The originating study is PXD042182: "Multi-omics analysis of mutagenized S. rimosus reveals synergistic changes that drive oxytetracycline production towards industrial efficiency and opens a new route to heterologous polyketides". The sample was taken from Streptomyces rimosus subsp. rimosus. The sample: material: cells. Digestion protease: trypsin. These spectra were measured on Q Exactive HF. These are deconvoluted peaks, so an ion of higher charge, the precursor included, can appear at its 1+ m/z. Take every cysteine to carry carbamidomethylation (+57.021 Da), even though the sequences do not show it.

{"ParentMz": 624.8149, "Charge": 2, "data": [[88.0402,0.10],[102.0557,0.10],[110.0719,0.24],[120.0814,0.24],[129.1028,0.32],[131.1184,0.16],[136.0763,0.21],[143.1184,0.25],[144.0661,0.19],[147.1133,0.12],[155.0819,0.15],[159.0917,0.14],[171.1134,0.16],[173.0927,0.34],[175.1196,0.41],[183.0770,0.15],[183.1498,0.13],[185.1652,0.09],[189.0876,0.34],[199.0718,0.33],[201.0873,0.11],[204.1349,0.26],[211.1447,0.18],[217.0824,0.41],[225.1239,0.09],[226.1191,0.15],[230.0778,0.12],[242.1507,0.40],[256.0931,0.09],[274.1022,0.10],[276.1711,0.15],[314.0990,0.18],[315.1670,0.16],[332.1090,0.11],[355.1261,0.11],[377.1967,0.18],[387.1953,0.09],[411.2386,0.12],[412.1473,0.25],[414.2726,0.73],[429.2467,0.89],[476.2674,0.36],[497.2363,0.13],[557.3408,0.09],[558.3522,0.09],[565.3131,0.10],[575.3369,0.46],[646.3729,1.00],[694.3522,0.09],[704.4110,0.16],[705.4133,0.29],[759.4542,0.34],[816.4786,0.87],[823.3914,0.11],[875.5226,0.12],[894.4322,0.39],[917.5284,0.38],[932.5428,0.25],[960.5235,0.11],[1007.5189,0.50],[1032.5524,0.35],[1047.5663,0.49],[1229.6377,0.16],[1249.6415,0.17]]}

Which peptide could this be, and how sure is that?
DTDTGLAVVMAR (prob. 0.99)

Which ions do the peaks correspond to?
* 88.0402 = a1
* 175.1196 = y1
* 189.0876 = a2
* 199.0718 = b2-H2O
* 217.0824 = b2
* 242.1507 = internal GLA
* 256.0931 = internal DTG-H2O
* 274.1022 = internal DTG
* 314.0990 = b3-H2O
* 332.1090 = b3
* 377.1967 = y3
* 476.2674 = y4
* 575.3369 = y5
* 646.3729 = y6
* 759.4542 = y7
* 816.4786 = y8
* 917.5284 = y9
* 1032.5524 = y10

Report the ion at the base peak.
m/z 646.3729 represents y6, namely the last 6 residues (AVVMAR), charge 1+.